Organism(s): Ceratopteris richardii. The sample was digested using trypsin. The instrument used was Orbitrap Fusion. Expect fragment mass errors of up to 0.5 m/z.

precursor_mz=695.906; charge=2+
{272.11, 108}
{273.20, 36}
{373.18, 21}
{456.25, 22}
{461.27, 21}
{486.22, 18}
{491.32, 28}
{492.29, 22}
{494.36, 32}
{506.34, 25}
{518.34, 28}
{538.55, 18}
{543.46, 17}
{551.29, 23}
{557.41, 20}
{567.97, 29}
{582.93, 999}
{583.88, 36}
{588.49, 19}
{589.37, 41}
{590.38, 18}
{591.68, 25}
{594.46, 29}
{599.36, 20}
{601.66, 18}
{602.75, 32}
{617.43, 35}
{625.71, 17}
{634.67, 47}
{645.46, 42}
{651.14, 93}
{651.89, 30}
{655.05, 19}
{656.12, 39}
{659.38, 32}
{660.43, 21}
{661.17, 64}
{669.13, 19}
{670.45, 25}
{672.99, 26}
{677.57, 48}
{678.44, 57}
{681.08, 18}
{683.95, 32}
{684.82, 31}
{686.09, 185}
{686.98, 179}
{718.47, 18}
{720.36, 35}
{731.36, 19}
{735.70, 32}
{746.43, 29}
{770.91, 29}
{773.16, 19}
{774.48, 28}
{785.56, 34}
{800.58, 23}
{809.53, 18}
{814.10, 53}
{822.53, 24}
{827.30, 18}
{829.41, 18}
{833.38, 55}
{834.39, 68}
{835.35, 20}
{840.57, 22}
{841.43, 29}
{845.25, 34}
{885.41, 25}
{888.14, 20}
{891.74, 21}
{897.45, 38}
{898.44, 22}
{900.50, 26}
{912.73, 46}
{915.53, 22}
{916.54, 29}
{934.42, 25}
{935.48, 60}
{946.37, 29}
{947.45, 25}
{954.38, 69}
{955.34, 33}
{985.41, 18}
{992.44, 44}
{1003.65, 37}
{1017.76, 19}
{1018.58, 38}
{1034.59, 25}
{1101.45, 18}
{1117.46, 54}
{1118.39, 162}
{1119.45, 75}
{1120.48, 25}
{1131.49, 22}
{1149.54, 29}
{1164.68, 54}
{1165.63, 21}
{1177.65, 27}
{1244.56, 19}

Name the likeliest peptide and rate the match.
ILPIGGPGEALTPR (confidence 99%)

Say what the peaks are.
ion	m/z
y2	272.11
y3	373.18
b5	494.36
b6	551.29
y5	557.41
y12++	582.93
y6	686.09
b9	834.39
b9 iso1	835.35
y9	897.45
y9 iso1	898.44
y10	954.38
y10 iso1	955.34
b11	1018.58
y12	1164.68
y12 iso1	1165.63

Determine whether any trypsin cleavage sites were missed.
None.

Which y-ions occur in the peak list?
y2, y3, y5, y6, y9, y10 and y12.

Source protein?
Divinyl chlorophyllide a 8-vinyl-reductase, chloroplastic (KP509_11G033800, A0A8T2TNN2), residues 312 to 325.